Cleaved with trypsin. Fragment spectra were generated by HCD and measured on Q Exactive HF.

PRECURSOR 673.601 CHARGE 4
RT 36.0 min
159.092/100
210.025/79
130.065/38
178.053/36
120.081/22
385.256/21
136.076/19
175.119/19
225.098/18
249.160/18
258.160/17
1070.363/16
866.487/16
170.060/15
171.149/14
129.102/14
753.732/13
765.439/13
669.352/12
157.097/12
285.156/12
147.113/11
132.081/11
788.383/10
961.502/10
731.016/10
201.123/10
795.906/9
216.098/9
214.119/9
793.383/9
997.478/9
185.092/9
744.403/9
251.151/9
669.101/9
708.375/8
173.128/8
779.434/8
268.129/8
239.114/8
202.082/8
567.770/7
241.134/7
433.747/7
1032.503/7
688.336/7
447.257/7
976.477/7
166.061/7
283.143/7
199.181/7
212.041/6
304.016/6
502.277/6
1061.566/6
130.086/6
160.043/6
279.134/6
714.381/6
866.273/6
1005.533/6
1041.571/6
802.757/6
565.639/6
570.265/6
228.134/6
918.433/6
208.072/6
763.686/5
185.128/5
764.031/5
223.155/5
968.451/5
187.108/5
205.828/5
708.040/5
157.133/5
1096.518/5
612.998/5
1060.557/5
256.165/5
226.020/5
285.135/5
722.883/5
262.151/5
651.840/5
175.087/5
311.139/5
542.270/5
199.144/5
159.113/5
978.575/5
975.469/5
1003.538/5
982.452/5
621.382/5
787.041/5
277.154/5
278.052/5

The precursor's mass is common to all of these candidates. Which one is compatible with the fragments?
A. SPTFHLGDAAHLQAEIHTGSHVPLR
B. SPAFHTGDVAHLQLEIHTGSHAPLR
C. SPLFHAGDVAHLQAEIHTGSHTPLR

SPTFHLGDAAHLQAEIHTGSHVPLR (A).

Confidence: 99%
Assigned peaks: immonium F = 120.081 | a2 = 157.097 | y1 = 175.119 | b2 = 185.092 | b3-H2O = 268.129 | y3 = 385.256 | y8(2+) = 433.747 | y9(2+) = 502.277 | a5 = 542.270 | y15(3+) = 565.639 | b11(2+) = 567.770 | b5 = 570.265 | y17(3+) = 612.998 | y5 = 621.382 | y24(4+) = 651.840 | prec-H2O(4+) = 669.101 | prec-NH3(4+) = 669.352 | b13(2+) = 688.336 | y20(3+) = 708.040 | y20(3+)+i = 708.375 | y13-NH3(2+) = 714.381 | y13(2+) = 722.883 | y21(3+) = 753.732 | y7 = 765.439 | y14(2+) = 779.434 | b15(2+) = 788.383 | y22(3+) = 802.757 | y8 = 866.487 | b10 = 997.478 | y9 = 1003.538 | y20(2+) = 1061.566